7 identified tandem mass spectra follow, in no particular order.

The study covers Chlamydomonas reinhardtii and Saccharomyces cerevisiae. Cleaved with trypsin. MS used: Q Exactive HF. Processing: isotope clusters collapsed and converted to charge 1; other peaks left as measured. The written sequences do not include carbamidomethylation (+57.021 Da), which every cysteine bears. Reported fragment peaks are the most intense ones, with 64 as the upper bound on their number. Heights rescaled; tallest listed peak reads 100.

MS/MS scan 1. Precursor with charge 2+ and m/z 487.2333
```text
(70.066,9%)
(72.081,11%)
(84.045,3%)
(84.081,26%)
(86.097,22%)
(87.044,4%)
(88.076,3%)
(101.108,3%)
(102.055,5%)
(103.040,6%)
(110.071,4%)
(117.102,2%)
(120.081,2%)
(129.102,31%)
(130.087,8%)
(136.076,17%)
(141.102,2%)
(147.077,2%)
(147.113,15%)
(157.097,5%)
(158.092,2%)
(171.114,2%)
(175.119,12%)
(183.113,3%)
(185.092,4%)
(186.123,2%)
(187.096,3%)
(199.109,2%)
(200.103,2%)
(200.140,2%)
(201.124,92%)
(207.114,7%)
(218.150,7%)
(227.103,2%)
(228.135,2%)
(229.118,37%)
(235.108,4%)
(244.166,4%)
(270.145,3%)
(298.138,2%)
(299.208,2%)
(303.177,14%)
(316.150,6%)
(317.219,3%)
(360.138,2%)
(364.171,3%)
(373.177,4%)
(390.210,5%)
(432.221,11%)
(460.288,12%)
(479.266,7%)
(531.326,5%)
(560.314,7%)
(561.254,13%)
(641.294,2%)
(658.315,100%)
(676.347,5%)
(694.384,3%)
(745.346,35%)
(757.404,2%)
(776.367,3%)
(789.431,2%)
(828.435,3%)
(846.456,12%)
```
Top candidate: DLSPEEQR, probability 99%
Calculated monoisotopic mass: 972.4512 Da
Share of listed intensity explained: 58%
Precursor neutral mass: 972.452 Da
Peaks accounted for:
```text
(70.066,9%) "imm P"
(72.081,11%) "n/a"
(84.045,3%) "imm E-H2O"
(84.081,26%) "n/a"
(86.097,22%) "imm L/I"
(87.044,4%) "n/a"
(88.076,3%) "n/a"
(101.108,3%) "n/a"
(102.055,5%) "imm E"
(103.040,6%) "n/a"
(110.071,4%) "n/a"
(117.102,2%) "n/a"
(120.081,2%) "n/a"
(129.102,31%) "n/a"
(130.087,8%) "n/a"
(136.076,17%) "n/a"
(141.102,2%) "n/a"
(147.077,2%) "n/a"
(147.113,15%) "n/a"
(157.097,5%) "int SP-CO"
(158.092,2%) "y1-NH3"
(171.114,2%) "n/a"
(175.119,12%) "y1"
(183.113,3%) "n/a"
(185.092,4%) "int SP"
(186.123,2%) "n/a"
(187.096,3%) "n/a"
(199.109,2%) "int PE-CO"
(200.103,2%) "n/a"
(200.140,2%) "n/a"
(201.124,92%) "a2"
(207.114,7%) "n/a"
(218.150,7%) "n/a"
(227.103,2%) "int PE"
(228.135,2%) "n/a"
(229.118,37%) "b2"
(235.108,4%) "n/a"
(244.166,4%) "n/a"
(270.145,3%) "n/a"
(298.138,2%) "b3-H2O"
(299.208,2%) "n/a"
(303.177,14%) "y2"
(316.150,6%) "b3"
(317.219,3%) "n/a"
(360.138,2%) "n/a"
(364.171,3%) "y6-H2O^2"
(373.177,4%) "y6^2"
(390.210,5%) "n/a"
(432.221,11%) "y3"
(460.288,12%) "n/a"
(479.266,7%) "n/a"
(531.326,5%) "n/a"
(560.314,7%) "n/a"
(561.254,13%) "n/a"
(641.294,2%) "y5-NH3"
(658.315,100%) "y5"
(676.347,5%) "n/a"
(694.384,3%) "n/a"
(745.346,35%) "y6"
(757.404,2%) "n/a"
(776.367,3%) "n/a"
(789.431,2%) "n/a"
(828.435,3%) "n/a"
(846.456,12%) "n/a"
```

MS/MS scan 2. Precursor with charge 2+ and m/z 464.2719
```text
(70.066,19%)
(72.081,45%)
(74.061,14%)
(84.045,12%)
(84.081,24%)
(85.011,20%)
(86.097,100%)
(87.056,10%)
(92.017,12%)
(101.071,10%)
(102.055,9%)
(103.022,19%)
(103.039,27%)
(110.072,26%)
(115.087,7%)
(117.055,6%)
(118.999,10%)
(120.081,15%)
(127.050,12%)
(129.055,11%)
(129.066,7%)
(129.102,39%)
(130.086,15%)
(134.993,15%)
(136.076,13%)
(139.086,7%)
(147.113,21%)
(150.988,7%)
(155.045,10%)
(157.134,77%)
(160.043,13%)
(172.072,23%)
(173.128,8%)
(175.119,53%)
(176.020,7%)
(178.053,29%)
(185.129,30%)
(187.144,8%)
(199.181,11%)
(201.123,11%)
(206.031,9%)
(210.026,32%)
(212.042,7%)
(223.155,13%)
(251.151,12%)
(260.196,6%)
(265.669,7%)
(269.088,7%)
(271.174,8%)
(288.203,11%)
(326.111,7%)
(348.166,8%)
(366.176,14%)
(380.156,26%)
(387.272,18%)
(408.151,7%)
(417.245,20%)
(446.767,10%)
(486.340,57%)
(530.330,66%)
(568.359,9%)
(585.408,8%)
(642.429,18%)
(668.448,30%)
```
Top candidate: GNNGVVVLR, probability 99%
Calculated monoisotopic mass: 926.5298 Da
Share of listed intensity explained: 31%
Precursor neutral mass: 926.529 Da
Peaks accounted for:
```text
(70.066,19%) "n/a"
(72.081,45%) "imm V"
(74.061,14%) "n/a"
(84.045,12%) "n/a"
(84.081,24%) "n/a"
(85.011,20%) "n/a"
(86.097,100%) "imm L/I"
(87.056,10%) "imm N"
(92.017,12%) "n/a"
(101.071,10%) "n/a"
(102.055,9%) "n/a"
(103.022,19%) "n/a"
(103.039,27%) "n/a"
(110.072,26%) "n/a"
(115.087,7%) "n/a"
(117.055,6%) "n/a"
(118.999,10%) "n/a"
(120.081,15%) "n/a"
(127.050,12%) "n/a"
(129.055,11%) "n/a"
(129.066,7%) "n/a"
(129.102,39%) "n/a"
(130.086,15%) "n/a"
(134.993,15%) "n/a"
(136.076,13%) "n/a"
(139.086,7%) "n/a"
(147.113,21%) "n/a"
(150.988,7%) "n/a"
(155.045,10%) "b2-NH3"
(157.134,77%) "n/a"
(160.043,13%) "n/a"
(172.072,23%) "b2"
(173.128,8%) "n/a"
(175.119,53%) "y1"
(176.020,7%) "n/a"
(178.053,29%) "n/a"
(185.129,30%) "n/a"
(187.144,8%) "n/a"
(199.181,11%) "n/a"
(201.123,11%) "n/a"
(206.031,9%) "n/a"
(210.026,32%) "n/a"
(212.042,7%) "n/a"
(223.155,13%) "n/a"
(251.151,12%) "n/a"
(260.196,6%) "n/a"
(265.669,7%) "n/a"
(269.088,7%) "b3-NH3"
(271.174,8%) "y2-NH3"
(288.203,11%) "y2"
(326.111,7%) "b4-NH3"
(348.166,8%) "n/a"
(366.176,14%) "n/a"
(380.156,26%) "n/a"
(387.272,18%) "y3"
(408.151,7%) "n/a"
(417.245,20%) "n/a"
(446.767,10%) "n/a"
(486.340,57%) "y4"
(530.330,66%) "n/a"
(568.359,9%) "n/a"
(585.408,8%) "y5"
(642.429,18%) "y6"
(668.448,30%) "n/a"
```

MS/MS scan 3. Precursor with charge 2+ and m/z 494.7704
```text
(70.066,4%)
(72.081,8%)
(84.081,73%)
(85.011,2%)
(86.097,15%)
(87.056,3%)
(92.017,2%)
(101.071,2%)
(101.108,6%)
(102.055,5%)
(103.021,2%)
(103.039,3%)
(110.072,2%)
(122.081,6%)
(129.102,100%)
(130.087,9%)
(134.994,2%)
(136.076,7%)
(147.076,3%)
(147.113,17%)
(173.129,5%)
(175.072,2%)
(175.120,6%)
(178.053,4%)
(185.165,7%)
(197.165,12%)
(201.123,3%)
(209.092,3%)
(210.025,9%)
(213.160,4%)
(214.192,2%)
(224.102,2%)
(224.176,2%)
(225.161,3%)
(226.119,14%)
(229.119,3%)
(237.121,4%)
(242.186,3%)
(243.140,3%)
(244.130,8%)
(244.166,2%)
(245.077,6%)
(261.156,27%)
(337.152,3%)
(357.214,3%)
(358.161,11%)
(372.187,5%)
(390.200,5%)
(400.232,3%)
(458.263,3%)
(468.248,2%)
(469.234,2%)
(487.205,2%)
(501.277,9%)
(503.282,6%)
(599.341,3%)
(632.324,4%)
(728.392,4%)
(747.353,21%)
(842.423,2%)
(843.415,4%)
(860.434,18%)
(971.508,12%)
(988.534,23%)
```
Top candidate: KLDELENK, probability 99%
Calculated monoisotopic mass: 987.5237 Da
Share of listed intensity explained: 71%
Precursor neutral mass: 987.526 Da
Peaks accounted for:
```text
(70.066,4%) "n/a"
(72.081,8%) "n/a"
(84.081,73%) "imm K-NH3"
(85.011,2%) "n/a"
(86.097,15%) "imm L/I"
(87.056,3%) "imm N"
(92.017,2%) "n/a"
(101.071,2%) "n/a"
(101.108,6%) "a1"
(102.055,5%) "imm E"
(103.021,2%) "n/a"
(103.039,3%) "n/a"
(110.072,2%) "n/a"
(122.081,6%) "n/a"
(129.102,100%) "y1-H2O"
(130.087,9%) "y1-NH3"
(134.994,2%) "n/a"
(136.076,7%) "n/a"
(147.076,3%) "n/a"
(147.113,17%) "y1"
(173.129,5%) "n/a"
(175.072,2%) "n/a"
(175.120,6%) "n/a"
(178.053,4%) "n/a"
(185.165,7%) "n/a"
(197.165,12%) "n/a"
(201.123,3%) "n/a"
(209.092,3%) "n/a"
(210.025,9%) "n/a"
(213.160,4%) "n/a"
(214.192,2%) "a2"
(224.102,2%) "n/a"
(224.176,2%) "b2-H2O"
(225.161,3%) "b2-NH3"
(226.119,14%) "n/a"
(229.119,3%) "n/a"
(237.121,4%) "n/a"
(242.186,3%) "b2"
(243.140,3%) "y4-H2O^2"
(244.130,8%) "y2-NH3"
(244.166,2%) "n/a"
(245.077,6%) "n/a"
(261.156,27%) "y2"
(337.152,3%) "n/a"
(357.214,3%) "b3"
(358.161,11%) "int LDE"
(372.187,5%) "y3-H2O"
(390.200,5%) "y3"
(400.232,3%) "n/a"
(458.263,3%) "n/a"
(468.248,2%) "b4-H2O"
(469.234,2%) "b4-NH3"
(487.205,2%) "int DELE"
(501.277,9%) "n/a"
(503.282,6%) "y4"
(599.341,3%) "b5"
(632.324,4%) "y5"
(728.392,4%) "n/a"
(747.353,21%) "y6"
(842.423,2%) "b7"
(843.415,4%) "y7-NH3"
(860.434,18%) "y7"
(971.508,12%) "n/a"
(988.534,23%) "prec"
```

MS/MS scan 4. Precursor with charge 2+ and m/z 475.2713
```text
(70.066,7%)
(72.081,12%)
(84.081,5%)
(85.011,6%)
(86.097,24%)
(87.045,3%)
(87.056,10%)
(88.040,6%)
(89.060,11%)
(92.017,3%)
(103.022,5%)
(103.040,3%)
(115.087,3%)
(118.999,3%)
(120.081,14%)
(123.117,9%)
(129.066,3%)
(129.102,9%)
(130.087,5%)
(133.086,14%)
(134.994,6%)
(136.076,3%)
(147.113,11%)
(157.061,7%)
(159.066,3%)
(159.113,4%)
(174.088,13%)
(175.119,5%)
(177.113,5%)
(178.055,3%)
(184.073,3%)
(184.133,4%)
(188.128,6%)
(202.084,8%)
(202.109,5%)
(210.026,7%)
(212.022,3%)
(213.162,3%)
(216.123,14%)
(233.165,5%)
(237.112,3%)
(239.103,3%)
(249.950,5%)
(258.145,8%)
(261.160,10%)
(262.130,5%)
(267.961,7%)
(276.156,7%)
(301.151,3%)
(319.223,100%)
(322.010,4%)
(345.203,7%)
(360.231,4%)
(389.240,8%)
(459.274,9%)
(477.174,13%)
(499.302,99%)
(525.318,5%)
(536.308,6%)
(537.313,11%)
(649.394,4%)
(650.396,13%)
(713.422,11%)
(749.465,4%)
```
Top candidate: NSVIFLEK, probability 99%
Calculated monoisotopic mass: 948.5280 Da
Share of listed intensity explained: 25%
Precursor neutral mass: 948.528 Da
Peaks accounted for:
```text
(70.066,7%) "n/a"
(72.081,12%) "imm V"
(84.081,5%) "imm K-NH3"
(85.011,6%) "n/a"
(86.097,24%) "imm L/I"
(87.045,3%) "n/a"
(87.056,10%) "a1"
(88.040,6%) "n/a"
(89.060,11%) "n/a"
(92.017,3%) "n/a"
(103.022,5%) "n/a"
(103.040,3%) "n/a"
(115.087,3%) "n/a"
(118.999,3%) "n/a"
(120.081,14%) "imm F"
(123.117,9%) "n/a"
(129.066,3%) "n/a"
(129.102,9%) "y1-H2O"
(130.087,5%) "y1-NH3"
(133.086,14%) "n/a"
(134.994,6%) "n/a"
(136.076,3%) "n/a"
(147.113,11%) "y1"
(157.061,7%) "n/a"
(159.066,3%) "n/a"
(159.113,4%) "n/a"
(174.088,13%) "a2"
(175.119,5%) "n/a"
(177.113,5%) "n/a"
(178.055,3%) "n/a"
(184.073,3%) "b2-H2O"
(184.133,4%) "n/a"
(188.128,6%) "n/a"
(202.084,8%) "b2"
(202.109,5%) "n/a"
(210.026,7%) "n/a"
(212.022,3%) "n/a"
(213.162,3%) "n/a"
(216.123,14%) "n/a"
(233.165,5%) "n/a"
(237.112,3%) "n/a"
(239.103,3%) "n/a"
(249.950,5%) "n/a"
(258.145,8%) "y2-H2O"
(261.160,10%) "n/a"
(262.130,5%) "n/a"
(267.961,7%) "n/a"
(276.156,7%) "y2"
(301.151,3%) "b3"
(319.223,100%) "n/a"
(322.010,4%) "n/a"
(345.203,7%) "n/a"
(360.231,4%) "int VIF"
(389.240,8%) "y3"
(459.274,9%) "n/a"
(477.174,13%) "n/a"
(499.302,99%) "n/a"
(525.318,5%) "n/a"
(536.308,6%) "y4"
(537.313,11%) "n/a"
(649.394,4%) "y5"
(650.396,13%) "n/a"
(713.422,11%) "n/a"
(749.465,4%) "n/a"
```

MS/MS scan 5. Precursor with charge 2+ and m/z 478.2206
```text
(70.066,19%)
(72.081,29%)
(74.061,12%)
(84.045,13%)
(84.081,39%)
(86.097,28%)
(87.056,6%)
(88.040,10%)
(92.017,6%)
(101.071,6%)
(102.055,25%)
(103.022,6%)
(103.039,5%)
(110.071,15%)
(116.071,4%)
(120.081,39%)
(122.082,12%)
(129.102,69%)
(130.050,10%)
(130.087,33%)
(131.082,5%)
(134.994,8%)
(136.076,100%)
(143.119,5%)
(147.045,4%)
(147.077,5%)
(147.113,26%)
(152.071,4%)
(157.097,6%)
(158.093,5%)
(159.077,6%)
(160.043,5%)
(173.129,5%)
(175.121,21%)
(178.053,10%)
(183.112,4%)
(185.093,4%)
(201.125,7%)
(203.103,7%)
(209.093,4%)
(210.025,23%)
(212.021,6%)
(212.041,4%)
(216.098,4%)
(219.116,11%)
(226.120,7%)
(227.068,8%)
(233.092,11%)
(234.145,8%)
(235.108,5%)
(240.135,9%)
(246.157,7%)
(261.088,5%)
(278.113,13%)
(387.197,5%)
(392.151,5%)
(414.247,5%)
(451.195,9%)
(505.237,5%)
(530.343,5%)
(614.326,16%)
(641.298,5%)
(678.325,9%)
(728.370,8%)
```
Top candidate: YNNLM[Oxidation]ER, probability 90%
Calculated monoisotopic mass: 954.4229 Da
Share of listed intensity explained: 33%
Precursor neutral mass: 954.427 Da
Peaks accounted for:
```text
(70.066,19%) "n/a"
(72.081,29%) "n/a"
(74.061,12%) "n/a"
(84.045,13%) "imm E-H2O"
(84.081,39%) "n/a"
(86.097,28%) "imm L/I"
(87.056,6%) "imm N"
(88.040,10%) "n/a"
(92.017,6%) "n/a"
(101.071,6%) "n/a"
(102.055,25%) "imm E"
(103.022,6%) "n/a"
(103.039,5%) "n/a"
(110.071,15%) "n/a"
(116.071,4%) "n/a"
(120.081,39%) "n/a"
(122.082,12%) "n/a"
(129.102,69%) "n/a"
(130.050,10%) "n/a"
(130.087,33%) "n/a"
(131.082,5%) "n/a"
(134.994,8%) "n/a"
(136.076,100%) "imm Y"
(143.119,5%) "n/a"
(147.045,4%) "n/a"
(147.077,5%) "n/a"
(147.113,26%) "n/a"
(152.071,4%) "n/a"
(157.097,6%) "n/a"
(158.093,5%) "y1-NH3"
(159.077,6%) "n/a"
(160.043,5%) "n/a"
(173.129,5%) "n/a"
(175.121,21%) "y1"
(178.053,10%) "n/a"
(183.112,4%) "n/a"
(185.093,4%) "n/a"
(201.125,7%) "n/a"
(203.103,7%) "n/a"
(209.093,4%) "n/a"
(210.025,23%) "n/a"
(212.021,6%) "n/a"
(212.041,4%) "n/a"
(216.098,4%) "n/a"
(219.116,11%) "n/a"
(226.120,7%) "n/a"
(227.068,8%) "n/a"
(233.092,11%) "n/a"
(234.145,8%) "n/a"
(235.108,5%) "n/a"
(240.135,9%) "n/a"
(246.157,7%) "n/a"
(261.088,5%) "b2-NH3"
(278.113,13%) "b2"
(387.197,5%) "y3-CH4SO"
(392.151,5%) "b3"
(414.247,5%) "n/a"
(451.195,9%) "y3"
(505.237,5%) "b4"
(530.343,5%) "n/a"
(614.326,16%) "y5-CH4SO"
(641.298,5%) "n/a"
(678.325,9%) "y5"
(728.370,8%) "y6-CH4SO"
```

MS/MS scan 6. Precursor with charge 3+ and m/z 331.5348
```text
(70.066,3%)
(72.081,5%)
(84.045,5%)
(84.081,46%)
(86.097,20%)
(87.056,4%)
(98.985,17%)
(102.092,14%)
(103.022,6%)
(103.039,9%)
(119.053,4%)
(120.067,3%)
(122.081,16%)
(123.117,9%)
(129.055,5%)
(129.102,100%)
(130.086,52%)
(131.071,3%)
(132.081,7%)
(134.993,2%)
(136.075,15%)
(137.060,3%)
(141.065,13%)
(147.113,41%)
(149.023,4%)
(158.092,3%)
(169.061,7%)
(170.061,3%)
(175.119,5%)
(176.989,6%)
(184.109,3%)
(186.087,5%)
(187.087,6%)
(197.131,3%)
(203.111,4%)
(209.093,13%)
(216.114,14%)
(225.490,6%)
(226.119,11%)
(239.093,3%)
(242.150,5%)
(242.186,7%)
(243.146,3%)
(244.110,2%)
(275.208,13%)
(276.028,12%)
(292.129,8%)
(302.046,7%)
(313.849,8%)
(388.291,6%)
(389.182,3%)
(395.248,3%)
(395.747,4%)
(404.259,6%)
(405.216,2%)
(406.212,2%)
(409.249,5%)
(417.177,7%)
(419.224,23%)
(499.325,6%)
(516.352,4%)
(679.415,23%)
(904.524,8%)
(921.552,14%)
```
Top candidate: ANKYQIKK, probability 99%
Calculated monoisotopic mass: 991.5815 Da
Share of listed intensity explained: 56%
Precursor neutral mass: 991.583 Da
Peaks accounted for:
```text
(70.066,3%) "n/a"
(72.081,5%) "n/a"
(84.045,5%) "imm Q-NH3"
(84.081,46%) "imm K-NH3"
(86.097,20%) "imm L/I"
(87.056,4%) "imm N"
(98.985,17%) "n/a"
(102.092,14%) "n/a"
(103.022,6%) "n/a"
(103.039,9%) "n/a"
(119.053,4%) "n/a"
(120.067,3%) "n/a"
(122.081,16%) "n/a"
(123.117,9%) "n/a"
(129.055,5%) "n/a"
(129.102,100%) "y1-H2O"
(130.086,52%) "y1-NH3"
(131.071,3%) "n/a"
(132.081,7%) "n/a"
(134.993,2%) "n/a"
(136.075,15%) "imm Y"
(137.060,3%) "n/a"
(141.065,13%) "n/a"
(147.113,41%) "y1"
(149.023,4%) "n/a"
(158.092,3%) "a2"
(169.061,7%) "b2-NH3"
(170.061,3%) "n/a"
(175.119,5%) "n/a"
(176.989,6%) "n/a"
(184.109,3%) "n/a"
(186.087,5%) "b2"
(187.087,6%) "n/a"
(197.131,3%) "n/a"
(203.111,4%) "n/a"
(209.093,13%) "n/a"
(216.114,14%) "n/a"
(225.490,6%) "n/a"
(226.119,11%) "n/a"
(239.093,3%) "n/a"
(242.150,5%) "n/a"
(242.186,7%) "n/a"
(243.146,3%) "n/a"
(244.110,2%) "n/a"
(275.208,13%) "y2"
(276.028,12%) "n/a"
(292.129,8%) "n/a"
(302.046,7%) "n/a"
(313.849,8%) "n/a"
(388.291,6%) "y3"
(389.182,3%) "n/a"
(395.248,3%) "n/a"
(395.747,4%) "y6-NH3^2"
(404.259,6%) "y6^2"
(405.216,2%) "int YQI"
(406.212,2%) "n/a"
(409.249,5%) "n/a"
(417.177,7%) "n/a"
(419.224,23%) "n/a"
(499.325,6%) "y4-NH3"
(516.352,4%) "y4"
(679.415,23%) "y5"
(904.524,8%) "y7-NH3"
(921.552,14%) "y7"
```

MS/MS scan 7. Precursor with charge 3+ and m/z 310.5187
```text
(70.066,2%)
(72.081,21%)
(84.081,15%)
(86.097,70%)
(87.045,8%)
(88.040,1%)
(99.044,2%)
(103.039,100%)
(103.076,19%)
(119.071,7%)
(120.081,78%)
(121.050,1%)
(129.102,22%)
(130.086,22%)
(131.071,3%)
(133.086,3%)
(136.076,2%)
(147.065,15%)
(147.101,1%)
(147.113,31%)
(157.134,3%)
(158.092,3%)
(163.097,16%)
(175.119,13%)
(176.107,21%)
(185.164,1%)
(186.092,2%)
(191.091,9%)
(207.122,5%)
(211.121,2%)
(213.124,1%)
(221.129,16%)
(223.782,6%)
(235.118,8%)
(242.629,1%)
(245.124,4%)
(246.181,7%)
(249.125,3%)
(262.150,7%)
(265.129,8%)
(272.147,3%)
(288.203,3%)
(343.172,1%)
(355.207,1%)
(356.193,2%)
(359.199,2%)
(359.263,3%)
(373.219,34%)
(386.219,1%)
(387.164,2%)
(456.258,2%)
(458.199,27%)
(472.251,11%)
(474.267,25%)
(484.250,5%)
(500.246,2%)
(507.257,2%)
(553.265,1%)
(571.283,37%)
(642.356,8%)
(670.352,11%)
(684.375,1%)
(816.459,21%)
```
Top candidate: LARDDLVK, probability 99%
Calculated monoisotopic mass: 928.5342 Da
Share of listed intensity explained: 42%
Precursor neutral mass: 928.534 Da
Peaks accounted for:
```text
(70.066,2%) "n/a"
(72.081,21%) "imm V"
(84.081,15%) "imm K-NH3"
(86.097,70%) "imm L/I"
(87.045,8%) "n/a"
(88.040,1%) "imm D"
(99.044,2%) "n/a"
(103.039,100%) "n/a"
(103.076,19%) "n/a"
(119.071,7%) "n/a"
(120.081,78%) "n/a"
(121.050,1%) "n/a"
(129.102,22%) "y1-H2O"
(130.086,22%) "y1-NH3"
(131.071,3%) "n/a"
(133.086,3%) "n/a"
(136.076,2%) "n/a"
(147.065,15%) "n/a"
(147.101,1%) "n/a"
(147.113,31%) "y1"
(157.134,3%) "a2"
(158.092,3%) "n/a"
(163.097,16%) "n/a"
(175.119,13%) "n/a"
(176.107,21%) "n/a"
(185.164,1%) "n/a"
(186.092,2%) "n/a"
(191.091,9%) "n/a"
(207.122,5%) "n/a"
(211.121,2%) "n/a"
(213.124,1%) "n/a"
(221.129,16%) "n/a"
(223.782,6%) "n/a"
(235.118,8%) "n/a"
(242.629,1%) "n/a"
(245.124,4%) "n/a"
(246.181,7%) "y2"
(249.125,3%) "n/a"
(262.150,7%) "n/a"
(265.129,8%) "n/a"
(272.147,3%) "n/a"
(288.203,3%) "n/a"
(343.172,1%) "int ARD"
(355.207,1%) "n/a"
(356.193,2%) "n/a"
(359.199,2%) "n/a"
(359.263,3%) "y3"
(373.219,34%) "y6^2"
(386.219,1%) "n/a"
(387.164,2%) "int RDD"
(456.258,2%) "b4"
(458.199,27%) "int ARDD"
(472.251,11%) "n/a"
(474.267,25%) "n/a"
(484.250,5%) "n/a"
(500.246,2%) "int RDDL"
(507.257,2%) "n/a"
(553.265,1%) "b5-H2O"
(571.283,37%) "b5"
(642.356,8%) "n/a"
(670.352,11%) "n/a"
(684.375,1%) "b6"
(816.459,21%) "y7"
```